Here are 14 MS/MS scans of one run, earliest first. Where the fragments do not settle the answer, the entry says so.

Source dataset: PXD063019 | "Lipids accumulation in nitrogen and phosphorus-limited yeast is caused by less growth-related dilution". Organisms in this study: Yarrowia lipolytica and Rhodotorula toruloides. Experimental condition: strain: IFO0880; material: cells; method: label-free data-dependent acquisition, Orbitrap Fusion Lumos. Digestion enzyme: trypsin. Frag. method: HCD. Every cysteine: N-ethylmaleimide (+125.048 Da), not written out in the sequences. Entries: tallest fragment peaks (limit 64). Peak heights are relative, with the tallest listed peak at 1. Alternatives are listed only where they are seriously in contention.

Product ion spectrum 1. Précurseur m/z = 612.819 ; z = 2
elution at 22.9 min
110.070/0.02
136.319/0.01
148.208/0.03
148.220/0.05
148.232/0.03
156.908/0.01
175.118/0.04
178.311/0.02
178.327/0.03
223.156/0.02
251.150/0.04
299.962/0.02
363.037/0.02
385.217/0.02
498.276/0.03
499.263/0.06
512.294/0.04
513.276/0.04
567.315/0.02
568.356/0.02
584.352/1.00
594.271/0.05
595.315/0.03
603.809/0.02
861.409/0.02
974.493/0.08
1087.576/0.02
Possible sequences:
* HLLTAEEQQR - 90%
PTMs: none; Formula: C51H85N17O18; Explained intensity: 15%; Backbone bonds with an ion: 4 of 9; Residues the ladder does not order: T4-Q9
Peak annotations:
mz,ion
175.12,y1
861.41,y7
974.49,y8
1087.58,y9
251.15,b2
223.16,a2
603.81,prec-H2O++
110.07,imm(H)

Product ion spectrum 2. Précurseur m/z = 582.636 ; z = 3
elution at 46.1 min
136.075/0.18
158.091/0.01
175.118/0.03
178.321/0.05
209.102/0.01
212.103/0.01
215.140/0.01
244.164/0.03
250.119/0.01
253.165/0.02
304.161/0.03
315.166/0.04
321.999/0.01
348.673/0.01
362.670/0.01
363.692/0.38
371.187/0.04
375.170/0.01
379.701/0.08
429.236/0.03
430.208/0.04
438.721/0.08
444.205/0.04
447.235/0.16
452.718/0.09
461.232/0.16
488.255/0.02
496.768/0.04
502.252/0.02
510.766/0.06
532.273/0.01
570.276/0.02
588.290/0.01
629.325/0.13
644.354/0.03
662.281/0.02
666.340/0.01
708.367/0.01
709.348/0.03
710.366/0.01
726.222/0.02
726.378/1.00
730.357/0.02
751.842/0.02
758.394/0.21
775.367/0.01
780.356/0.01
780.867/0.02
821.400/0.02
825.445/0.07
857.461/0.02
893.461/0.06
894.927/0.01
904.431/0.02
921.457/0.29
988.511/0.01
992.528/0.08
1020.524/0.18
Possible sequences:
* LRYPNNYVPPVEER - 99%
PTMs: none; Formula: C79H120N22O23; Explained intensity: 80%; Backbone bonds with an ion: 8 of 13; Residues the ladder does not order: L1-N5, V11-E12
Peak annotations:
mz,ion
175.12,y1
304.16,y2
532.27,y4
629.33,y5
315.17,y5++
726.38,y6
363.69,y6++
825.45,y7
988.51,y8
644.35,b5
758.39,b6
379.70,b6++
921.46,b7
461.23,b7++
1020.52,b8
510.77,b8++
158.09,y1-NH3
708.37,y6-H2O
709.35,y6-NH3
253.17,b2-NH3
371.19,b6-NH3++
904.43,b7-NH3
452.72,b7-NH3++
502.25,b8-NH3++
893.46,a7
992.53,a8
212.10,int(PN)
136.08,imm(Y)

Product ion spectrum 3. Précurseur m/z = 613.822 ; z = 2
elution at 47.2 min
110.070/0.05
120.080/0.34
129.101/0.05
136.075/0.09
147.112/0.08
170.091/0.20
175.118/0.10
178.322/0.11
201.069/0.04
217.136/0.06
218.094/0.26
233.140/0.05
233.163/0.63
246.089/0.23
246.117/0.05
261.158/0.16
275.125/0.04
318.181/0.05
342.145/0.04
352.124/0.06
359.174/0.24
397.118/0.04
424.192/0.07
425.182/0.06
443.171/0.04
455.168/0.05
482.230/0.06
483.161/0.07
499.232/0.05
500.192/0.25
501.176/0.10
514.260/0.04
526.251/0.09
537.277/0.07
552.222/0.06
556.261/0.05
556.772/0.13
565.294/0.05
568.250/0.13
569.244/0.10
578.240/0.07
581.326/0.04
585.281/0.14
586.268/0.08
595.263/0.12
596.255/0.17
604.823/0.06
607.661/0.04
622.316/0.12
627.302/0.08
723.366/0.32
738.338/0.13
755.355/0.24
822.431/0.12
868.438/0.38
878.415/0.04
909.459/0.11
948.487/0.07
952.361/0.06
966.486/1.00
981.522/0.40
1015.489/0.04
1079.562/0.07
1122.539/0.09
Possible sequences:
* FLGSVTGGPTYK - 99%
PTMs: none; Formula: C57H87N13O17; Explained intensity: 39%; Backbone bonds with an ion: 8 of 11; Residues the ladder does not order: G8-Y11
Peak annotations:
mz,ion
147.11,y1
565.29,y5
622.32,y6
723.37,y7
822.43,y8
909.46,y9
966.49,y10
1079.56,y11
261.16,b2
318.18,b3
129.10,y1-H2O
233.16,a2
604.82,prec-H2O++
120.08,imm(F)
136.08,imm(Y)

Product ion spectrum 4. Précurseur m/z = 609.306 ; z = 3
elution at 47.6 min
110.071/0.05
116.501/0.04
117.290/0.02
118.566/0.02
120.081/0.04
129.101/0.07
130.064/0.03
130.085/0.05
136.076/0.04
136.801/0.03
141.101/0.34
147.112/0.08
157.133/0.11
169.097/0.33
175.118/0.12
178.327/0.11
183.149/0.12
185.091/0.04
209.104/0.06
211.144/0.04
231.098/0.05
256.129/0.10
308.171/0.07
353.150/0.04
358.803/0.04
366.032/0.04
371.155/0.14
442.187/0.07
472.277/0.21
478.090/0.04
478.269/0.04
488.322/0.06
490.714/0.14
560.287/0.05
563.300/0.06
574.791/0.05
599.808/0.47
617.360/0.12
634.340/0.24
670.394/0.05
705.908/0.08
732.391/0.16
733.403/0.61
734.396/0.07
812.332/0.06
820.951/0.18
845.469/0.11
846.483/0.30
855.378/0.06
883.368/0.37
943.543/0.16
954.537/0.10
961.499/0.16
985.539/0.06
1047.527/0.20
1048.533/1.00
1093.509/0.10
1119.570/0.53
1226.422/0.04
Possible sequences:
* AWTHSDNAPIVATDSIK - 90%
PTMs: none; Formula: C80H124N22O27; Explained intensity: 32%; Backbone bonds with an ion: 7 of 16; Residues the ladder does not order: A1-N7, T13-I16
Peak annotations:
mz,ion
147.11,y1
563.30,y5
634.34,y6
733.40,y7
846.48,y8
943.54,y9
472.28,y9++
812.33,b7
883.37,b8
442.19,b8++
490.71,b9++
1093.51,b10
129.10,y1-H2O
130.09,y1-NH3
855.38,a8
110.07,imm(H)

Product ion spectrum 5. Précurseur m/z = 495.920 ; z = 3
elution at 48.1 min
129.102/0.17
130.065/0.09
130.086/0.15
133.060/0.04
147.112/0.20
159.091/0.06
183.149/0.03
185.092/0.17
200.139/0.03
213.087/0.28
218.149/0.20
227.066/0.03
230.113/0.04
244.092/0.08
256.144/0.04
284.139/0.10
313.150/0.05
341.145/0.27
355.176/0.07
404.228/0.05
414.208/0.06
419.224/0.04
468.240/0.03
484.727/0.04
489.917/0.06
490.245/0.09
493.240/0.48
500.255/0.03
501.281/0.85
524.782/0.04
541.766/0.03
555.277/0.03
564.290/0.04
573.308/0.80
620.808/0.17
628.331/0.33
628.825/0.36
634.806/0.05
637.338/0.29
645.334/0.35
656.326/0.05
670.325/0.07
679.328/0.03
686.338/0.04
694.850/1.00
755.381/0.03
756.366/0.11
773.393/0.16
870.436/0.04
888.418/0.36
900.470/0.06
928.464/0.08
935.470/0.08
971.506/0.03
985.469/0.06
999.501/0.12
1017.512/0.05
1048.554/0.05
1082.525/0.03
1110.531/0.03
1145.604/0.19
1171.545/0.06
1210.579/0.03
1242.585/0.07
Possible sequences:
* PDQPLYRDPWAK - 99%
PTMs: none; Formula: C69H100N18O19; Explained intensity: 80%; Backbone bonds with an ion: 9 of 11; Residues the ladder does not order: Y6-D8
Peak annotations:
mz,ion
147.11,y1
218.15,y2
404.23,y3
501.28,y4
935.47,y7
468.24,y7++
1048.55,y8
524.78,y8++
1145.60,y9
573.31,y9++
637.34,y10++
694.85,y11++
213.09,b2
341.15,b3
985.47,b8
493.24,b8++
1082.53,b9
541.77,b9++
634.81,b10++
670.33,b11++
129.10,y1-H2O
130.09,y1-NH3
200.14,y2-H2O
755.38,y6-NH3
628.33,y10-H2O++
628.83,y10-NH3++
686.34,y11-NH3++
484.73,b8-NH3++
185.09,a2
313.15,a3
489.92,prec-H2O+++
490.25,prec-NH3+++
244.09,int(DQ)
256.14,int(PW-CO)
284.14,int(PW)
355.18,int(PWA)
645.33,int(PLYRD)
159.09,imm(W)

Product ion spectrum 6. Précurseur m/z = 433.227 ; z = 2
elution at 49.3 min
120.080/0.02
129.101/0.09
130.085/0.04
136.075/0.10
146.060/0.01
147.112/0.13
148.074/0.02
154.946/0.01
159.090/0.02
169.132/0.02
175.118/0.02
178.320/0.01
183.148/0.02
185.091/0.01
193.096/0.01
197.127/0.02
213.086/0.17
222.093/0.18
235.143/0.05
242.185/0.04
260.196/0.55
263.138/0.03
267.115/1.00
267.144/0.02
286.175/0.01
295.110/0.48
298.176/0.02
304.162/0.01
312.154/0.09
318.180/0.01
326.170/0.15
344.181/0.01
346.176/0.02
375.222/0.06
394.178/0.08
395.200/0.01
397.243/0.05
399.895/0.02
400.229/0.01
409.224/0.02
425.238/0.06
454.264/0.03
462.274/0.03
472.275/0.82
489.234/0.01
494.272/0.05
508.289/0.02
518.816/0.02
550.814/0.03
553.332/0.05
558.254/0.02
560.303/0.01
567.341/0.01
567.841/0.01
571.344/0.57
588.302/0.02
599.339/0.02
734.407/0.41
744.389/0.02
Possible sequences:
* MYVPDIK - 99%
PTMs: none; Formula: C40H64N8O11S; Explained intensity: 86%; Backbone bonds with an ion: 6 of 6; Residues the ladder does not order: none
Peak annotations:
mz,ion
147.11,y1
260.20,y2
375.22,y3
472.28,y4
571.34,y5
286.18,y5++
734.41,y6
295.11,b2
394.18,b3
129.10,y1-H2O
130.09,y1-NH3
242.19,y2-H2O
454.26,y4-H2O
553.33,y5-H2O
267.12,a2
169.13,int(VP-CO)
185.09,int(PD-CO)
197.13,int(VP)
213.09,int(PD)
235.14,int(YV-CO)
263.14,int(YV)
312.15,int(VPD)
326.17,int(PDI)
425.24,int(VPDI)
136.08,imm(Y)

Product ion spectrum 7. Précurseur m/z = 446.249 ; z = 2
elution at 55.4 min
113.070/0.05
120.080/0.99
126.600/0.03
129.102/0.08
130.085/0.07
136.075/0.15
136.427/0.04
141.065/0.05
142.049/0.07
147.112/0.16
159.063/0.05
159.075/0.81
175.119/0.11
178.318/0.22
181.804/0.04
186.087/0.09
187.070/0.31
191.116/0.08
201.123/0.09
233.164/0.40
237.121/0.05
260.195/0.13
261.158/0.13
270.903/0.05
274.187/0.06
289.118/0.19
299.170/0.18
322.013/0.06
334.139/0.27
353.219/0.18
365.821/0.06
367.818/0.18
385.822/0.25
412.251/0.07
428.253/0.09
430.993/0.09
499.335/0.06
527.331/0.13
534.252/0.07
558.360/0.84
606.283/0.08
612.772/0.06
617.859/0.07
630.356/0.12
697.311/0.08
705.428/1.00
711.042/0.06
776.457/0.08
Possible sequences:
* DAFIGQLK - 95%
PTMs: none; Formula: C41H66N10O12; Explained intensity: 68%; Backbone bonds with an ion: 5 of 7; Residues the ladder does not order: I4-Q6
Peak annotations:
mz,ion
147.11,y1
260.20,y2
558.36,y5
705.43,y6
353.22,y6++
776.46,y7
187.07,b2
334.14,b3
129.10,y1-H2O
130.09,y1-NH3
428.25,y4-NH3
159.08,a2
186.09,int(GQ)
233.16,int(FI-CO)
261.16,int(FI)
299.17,int(IGQ)
412.25,int(IGQL)
120.08,imm(F)

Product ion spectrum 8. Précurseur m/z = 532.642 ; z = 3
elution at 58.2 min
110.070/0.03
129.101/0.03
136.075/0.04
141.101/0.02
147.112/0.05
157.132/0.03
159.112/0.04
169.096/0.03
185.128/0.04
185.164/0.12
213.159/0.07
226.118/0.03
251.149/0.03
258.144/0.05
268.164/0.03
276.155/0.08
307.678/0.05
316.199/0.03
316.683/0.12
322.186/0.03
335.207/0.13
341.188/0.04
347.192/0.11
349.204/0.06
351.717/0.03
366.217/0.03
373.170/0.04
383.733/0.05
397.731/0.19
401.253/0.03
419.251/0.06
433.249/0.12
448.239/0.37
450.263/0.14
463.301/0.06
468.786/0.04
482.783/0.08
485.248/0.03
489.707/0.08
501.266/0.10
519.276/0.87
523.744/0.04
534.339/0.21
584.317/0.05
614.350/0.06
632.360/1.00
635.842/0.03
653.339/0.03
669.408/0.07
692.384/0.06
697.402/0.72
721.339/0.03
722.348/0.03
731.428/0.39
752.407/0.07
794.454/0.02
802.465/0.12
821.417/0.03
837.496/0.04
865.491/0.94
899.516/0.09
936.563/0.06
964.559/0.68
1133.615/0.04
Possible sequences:
* LVIHAYPAVIATAEK - 99%
PTMs: none; Formula: C75H122N18O20; Explained intensity: 90%; Backbone bonds with an ion: 13 of 14; Residues the ladder does not order: L1-V2
Peak annotations:
mz,ion
147.11,y1
276.16,y2
347.19,y3
448.24,y4
519.28,y5
632.36,y6
316.68,y6++
731.43,y7
366.22,y7++
802.47,y8
899.52,y9
450.26,y9++
1133.62,y11
635.84,y12++
692.38,y13++
213.16,b2
463.30,b4
534.34,b5
697.40,b6
349.20,b6++
794.45,b7
397.73,b7++
865.49,b8
433.25,b8++
964.56,b9
482.78,b9++
129.10,y1-H2O
258.14,y2-H2O
501.27,y5-H2O
614.35,y6-H2O
307.68,y6-H2O++
185.16,a2
669.41,a6
837.50,a8
936.56,a9
141.10,int(PA-CO)
157.13,int(IA-CO)
169.10,int(PA)
185.13,int(IA)
251.15,int(IH)
268.16,int(PAV)
322.19,int(IHA)
373.17,int(ATAE)
485.25,int(IHAY)
110.07,imm(H)
136.08,imm(Y)

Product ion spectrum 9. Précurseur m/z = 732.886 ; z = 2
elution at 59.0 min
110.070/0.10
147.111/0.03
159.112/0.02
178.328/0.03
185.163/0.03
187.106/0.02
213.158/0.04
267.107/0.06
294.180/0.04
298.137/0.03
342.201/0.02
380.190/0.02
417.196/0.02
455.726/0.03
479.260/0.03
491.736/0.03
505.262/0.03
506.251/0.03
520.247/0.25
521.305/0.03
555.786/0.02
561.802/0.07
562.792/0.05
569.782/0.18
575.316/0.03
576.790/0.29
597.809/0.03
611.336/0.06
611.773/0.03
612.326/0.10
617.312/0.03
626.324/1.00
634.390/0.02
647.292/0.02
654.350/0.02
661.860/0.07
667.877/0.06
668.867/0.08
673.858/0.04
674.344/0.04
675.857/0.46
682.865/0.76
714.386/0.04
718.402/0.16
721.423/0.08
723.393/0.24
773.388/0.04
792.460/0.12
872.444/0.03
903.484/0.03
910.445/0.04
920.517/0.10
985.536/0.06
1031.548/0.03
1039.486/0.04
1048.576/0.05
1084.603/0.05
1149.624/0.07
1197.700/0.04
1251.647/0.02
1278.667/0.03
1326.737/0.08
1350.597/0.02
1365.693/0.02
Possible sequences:
* VSETQQASLNLFK - 90%
PTMs: none; Formula: C64H105N17O22; Explained intensity: 14%; Backbone bonds with an ion: 11 of 12; Residues the ladder does not order: N10-L11
Peak annotations:
mz,ion
147.11,y1
294.18,y2
521.31,y4
634.39,y5
721.42,y6
792.46,y7
920.52,y8
1048.58,y9
1149.62,y10
575.32,y10++
1278.67,y11
1365.69,y12
187.11,b2
417.20,b4
903.48,y8-NH3
1031.55,y9-NH3
674.34,y12-H2O++
298.14,b3-H2O
159.11,a2

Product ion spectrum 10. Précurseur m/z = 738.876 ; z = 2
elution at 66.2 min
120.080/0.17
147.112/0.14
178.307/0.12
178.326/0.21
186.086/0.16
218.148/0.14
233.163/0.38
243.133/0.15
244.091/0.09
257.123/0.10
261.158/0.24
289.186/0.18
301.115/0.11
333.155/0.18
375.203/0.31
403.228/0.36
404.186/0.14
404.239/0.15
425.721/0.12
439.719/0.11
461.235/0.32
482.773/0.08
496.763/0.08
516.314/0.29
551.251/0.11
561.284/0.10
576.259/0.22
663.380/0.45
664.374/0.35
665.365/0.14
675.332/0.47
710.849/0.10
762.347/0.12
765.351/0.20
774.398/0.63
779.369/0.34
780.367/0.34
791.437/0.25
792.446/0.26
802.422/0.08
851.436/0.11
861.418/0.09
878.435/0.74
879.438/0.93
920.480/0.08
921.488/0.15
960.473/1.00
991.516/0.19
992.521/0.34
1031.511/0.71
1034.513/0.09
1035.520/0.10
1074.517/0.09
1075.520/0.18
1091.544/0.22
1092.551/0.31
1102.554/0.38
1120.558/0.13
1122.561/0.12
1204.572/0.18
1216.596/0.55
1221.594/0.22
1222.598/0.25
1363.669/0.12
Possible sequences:
* IFNAAWVVDGQEK - 99%
PTMs: none; Formula: C68H101N17O20; Explained intensity: 39%; Backbone bonds with an ion: 10 of 12; Residues the ladder does not order: G10-E12
Peak annotations:
mz,ion
147.11,y1
461.24,y4
576.26,y5
675.33,y6
774.40,y7
960.47,y8
1031.51,y9
1102.55,y10
1216.60,y11
1363.67,y12
261.16,b2
375.20,b3
802.42,b7
233.16,a2
257.12,int(NAA)
301.12,int(DGQ)
333.16,int(FNA)
120.08,imm(F)
Likely interfering peptide: LGEHNIDVLEGNEQFINAAK, charge 3, m/z 737.70; its peaks: y2 218.15, y3 289.19, y4 403.23, y5 516.31, y6 663.38, b7 779.37, y7 791.44, b8 878.44, y8 920.48, b9 991.52, y10 1091.54, b10 1120.56

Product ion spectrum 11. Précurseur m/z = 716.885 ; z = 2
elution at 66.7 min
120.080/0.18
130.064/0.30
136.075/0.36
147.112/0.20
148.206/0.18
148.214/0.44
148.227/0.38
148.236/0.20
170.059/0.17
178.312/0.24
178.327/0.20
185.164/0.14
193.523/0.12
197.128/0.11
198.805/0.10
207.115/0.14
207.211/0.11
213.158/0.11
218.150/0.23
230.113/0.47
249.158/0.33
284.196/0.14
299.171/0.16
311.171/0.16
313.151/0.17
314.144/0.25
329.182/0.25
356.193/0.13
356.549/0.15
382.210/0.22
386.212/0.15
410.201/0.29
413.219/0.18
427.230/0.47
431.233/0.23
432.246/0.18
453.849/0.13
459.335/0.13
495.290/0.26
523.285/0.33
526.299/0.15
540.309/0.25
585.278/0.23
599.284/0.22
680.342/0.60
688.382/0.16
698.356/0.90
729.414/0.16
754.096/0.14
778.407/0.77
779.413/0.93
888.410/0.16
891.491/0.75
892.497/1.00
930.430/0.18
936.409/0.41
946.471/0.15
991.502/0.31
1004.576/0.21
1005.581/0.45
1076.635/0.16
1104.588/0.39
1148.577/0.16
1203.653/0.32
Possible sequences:
* TQVIMMVGLQGAGK - 90%
PTMs: none; Formula: C61H109N17O18S2; Explained intensity: 13%; Backbone bonds with an ion: 5 of 13; Residues the ladder does not order: T1-Q2, V7-G13
Peak annotations:
mz,ion
147.11,y1
729.41,y8
991.50,y10
1104.59,y11
1203.65,y12
230.11,b2
329.18,b3
311.17,b3-H2O

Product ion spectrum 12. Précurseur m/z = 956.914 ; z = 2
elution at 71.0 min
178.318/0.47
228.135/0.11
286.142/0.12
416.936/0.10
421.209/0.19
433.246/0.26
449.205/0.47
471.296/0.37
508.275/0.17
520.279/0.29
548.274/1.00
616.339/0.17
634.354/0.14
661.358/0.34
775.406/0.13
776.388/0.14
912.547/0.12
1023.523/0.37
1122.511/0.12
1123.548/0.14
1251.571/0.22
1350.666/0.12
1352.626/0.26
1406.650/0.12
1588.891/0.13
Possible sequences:
* FGCQTCPYEYPLNK - 90%
PTMs: only the fixed ones; Formula: C87H121N19O26S2; Explained intensity: 22%; Backbone bonds with an ion: 5 of 13; Residues the ladder does not order: F1-Q4, P7-E9, P11-K14
Peak annotations:
mz,ion
471.30,y4
634.35,y5
1023.52,y8
1251.57,y9
1352.63,y10

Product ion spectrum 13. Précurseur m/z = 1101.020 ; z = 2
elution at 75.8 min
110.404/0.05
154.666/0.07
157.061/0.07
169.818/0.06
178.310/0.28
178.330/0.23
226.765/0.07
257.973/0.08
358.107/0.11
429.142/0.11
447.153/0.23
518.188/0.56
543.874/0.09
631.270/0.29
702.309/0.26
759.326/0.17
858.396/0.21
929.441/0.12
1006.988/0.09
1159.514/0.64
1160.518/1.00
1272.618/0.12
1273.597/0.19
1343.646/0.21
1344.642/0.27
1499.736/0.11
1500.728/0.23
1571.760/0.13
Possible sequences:
* [Acetyl]-MDSAALAGVAIPQQEANESEK - 90%
PTMs: acetylation on the N-terminus; Formula: C91H149N25O36S; Explained intensity: 56%; Backbone bonds with an ion: 8 of 20; Residues the ladder does not order: M1-A4, P12-K21
Peak annotations:
mz,ion
1159.51,y10
1272.62,y11
1343.65,y12
1499.74,y14
447.15,b4
518.19,b5
631.27,b6
702.31,b7
759.33,b8
858.40,b9
929.44,b10
358.11,b3-H2O
429.14,b4-H2O
1344.64,y12 isotope

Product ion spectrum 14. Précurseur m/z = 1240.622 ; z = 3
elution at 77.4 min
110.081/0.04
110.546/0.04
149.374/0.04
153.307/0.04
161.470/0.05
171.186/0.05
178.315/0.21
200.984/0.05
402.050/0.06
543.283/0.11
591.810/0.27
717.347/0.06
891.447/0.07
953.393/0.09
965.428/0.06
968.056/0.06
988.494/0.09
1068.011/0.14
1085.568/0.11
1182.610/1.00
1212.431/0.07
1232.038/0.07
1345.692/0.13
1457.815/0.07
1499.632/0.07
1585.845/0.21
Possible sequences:
* KPTTALSLGPYGSALQPGQEYSGAYPPPFGPAETAAK - 60%
* anything else - 40%
Peak annotations:
mz,ion
891.45,y9
988.49,y10
1085.57,y11
543.28,y11++
1182.61,y12
591.81,y12++
1345.69,y13
1068.01,y21++
1457.82,b15
1585.85,b16